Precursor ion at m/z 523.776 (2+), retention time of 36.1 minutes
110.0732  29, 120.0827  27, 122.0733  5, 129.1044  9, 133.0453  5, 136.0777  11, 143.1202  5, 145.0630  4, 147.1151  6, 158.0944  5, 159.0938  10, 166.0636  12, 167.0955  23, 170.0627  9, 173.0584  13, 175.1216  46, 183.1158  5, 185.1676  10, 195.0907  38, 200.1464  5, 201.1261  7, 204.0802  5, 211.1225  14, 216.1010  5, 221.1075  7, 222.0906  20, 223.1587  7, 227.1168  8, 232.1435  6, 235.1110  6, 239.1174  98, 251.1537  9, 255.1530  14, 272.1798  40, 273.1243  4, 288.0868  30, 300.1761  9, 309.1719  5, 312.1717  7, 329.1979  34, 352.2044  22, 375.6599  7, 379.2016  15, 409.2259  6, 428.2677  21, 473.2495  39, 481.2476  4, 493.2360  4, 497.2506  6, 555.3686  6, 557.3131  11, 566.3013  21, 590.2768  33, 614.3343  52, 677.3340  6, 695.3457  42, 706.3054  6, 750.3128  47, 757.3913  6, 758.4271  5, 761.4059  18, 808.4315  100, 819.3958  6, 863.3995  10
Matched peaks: 808.4315: y6+; 239.1174: b2+; 175.1216: y1+; 695.3457: y5+; 473.2495: y7++; 110.0732: H immonium; 352.2044: b3+; 566.3013: y4+; 379.2016: b6++; 211.1225: a2+; 136.0777: Y immonium; 251.1537: int. HL; 221.1075: b2-H2O+; 223.1587: int. HL-CO; 677.3340: y5-H2O+; 757.3913: b6+; 158.0944: y1-NH3+; 481.2476: b4+; 273.1243: y2-NH3+
Suggested sequence: THLEYLDR (99%)
Modifications: none; Elemental formula: C46H71N13O15; Monoisotopic mass: 1045.5193 Da; Explained intensity: 44%; Cleavage: one end was not made by the enzyme

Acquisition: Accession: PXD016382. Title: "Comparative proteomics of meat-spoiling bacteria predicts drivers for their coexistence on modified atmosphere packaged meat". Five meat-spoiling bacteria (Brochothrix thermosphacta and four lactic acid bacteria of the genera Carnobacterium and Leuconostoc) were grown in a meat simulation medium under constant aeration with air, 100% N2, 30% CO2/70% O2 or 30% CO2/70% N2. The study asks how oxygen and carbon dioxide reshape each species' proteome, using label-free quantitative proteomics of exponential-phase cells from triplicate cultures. Proteolysis was carried out with trypsin. Spectra were acquired by HCD fragmentation; the instrument was Q Exactive HF-X.